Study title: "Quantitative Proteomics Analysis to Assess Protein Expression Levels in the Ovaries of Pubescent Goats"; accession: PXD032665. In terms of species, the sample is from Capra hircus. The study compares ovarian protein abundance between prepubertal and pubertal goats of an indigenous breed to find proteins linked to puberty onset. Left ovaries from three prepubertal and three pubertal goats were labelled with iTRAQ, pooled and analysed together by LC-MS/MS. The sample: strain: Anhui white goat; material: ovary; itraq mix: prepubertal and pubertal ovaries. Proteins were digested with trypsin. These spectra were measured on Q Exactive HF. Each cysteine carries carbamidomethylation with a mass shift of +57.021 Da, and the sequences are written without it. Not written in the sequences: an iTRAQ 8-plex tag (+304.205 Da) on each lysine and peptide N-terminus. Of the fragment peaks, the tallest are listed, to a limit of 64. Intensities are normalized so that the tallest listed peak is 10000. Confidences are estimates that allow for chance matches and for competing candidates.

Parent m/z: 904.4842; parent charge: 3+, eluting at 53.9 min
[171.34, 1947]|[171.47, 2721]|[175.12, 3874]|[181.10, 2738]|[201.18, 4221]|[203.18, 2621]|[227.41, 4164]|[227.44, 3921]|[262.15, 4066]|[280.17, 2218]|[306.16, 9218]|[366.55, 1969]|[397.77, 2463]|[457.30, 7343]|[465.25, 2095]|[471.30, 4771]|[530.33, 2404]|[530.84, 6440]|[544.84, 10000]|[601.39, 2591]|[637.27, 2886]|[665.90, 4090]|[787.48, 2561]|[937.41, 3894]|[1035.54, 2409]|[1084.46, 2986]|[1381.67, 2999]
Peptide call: KGFFIEPTVFSNVTDDMR
Assignment confidence: confident, 99%
Elemental formula: C109[13C]14H191N29[15N]2O35S
Explained intensity: 50%
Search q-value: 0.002
Order not shown by the fragments: K1-G2, P7-V9, S11-V13, T14-D16
Interpreted peaks:
175.12 y1
306.16 y2
397.77 b2(2+)
465.25 internal GFFI
471.30 b3(2+)
544.84 b4(2+)
601.39 b5(2+)
637.27 y5
665.90 b6(2+)
937.41 y8
1084.46 y9
1381.67 y12